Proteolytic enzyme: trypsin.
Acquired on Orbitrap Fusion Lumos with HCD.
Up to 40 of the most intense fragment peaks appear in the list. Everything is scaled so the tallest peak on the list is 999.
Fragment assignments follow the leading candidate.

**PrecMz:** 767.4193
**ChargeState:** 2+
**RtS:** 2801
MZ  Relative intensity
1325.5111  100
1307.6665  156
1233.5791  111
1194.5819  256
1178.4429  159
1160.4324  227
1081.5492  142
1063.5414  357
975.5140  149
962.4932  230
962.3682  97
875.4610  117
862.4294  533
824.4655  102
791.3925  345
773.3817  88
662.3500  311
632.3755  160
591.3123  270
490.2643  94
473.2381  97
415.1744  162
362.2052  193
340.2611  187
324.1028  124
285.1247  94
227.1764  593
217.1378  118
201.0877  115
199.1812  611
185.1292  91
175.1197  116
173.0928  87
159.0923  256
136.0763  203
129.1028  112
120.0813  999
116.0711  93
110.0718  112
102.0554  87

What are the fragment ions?
y1 +R at 175.12 | y6 at 632.38 | y8 +NE at 875.46 | y9 +S at 962.49 | y10 +T at 1063.54 | y11 +M at 1194.58 | y12 +I at 1307.67 | b2 +II at 227.18 | b3 +I at 340.26 | y9-NH3^2 at 473.24 | a2 at 199.18 | E immonium at 102.06

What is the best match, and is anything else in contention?
IIIMTSNEGSSIIR (prob. 99%)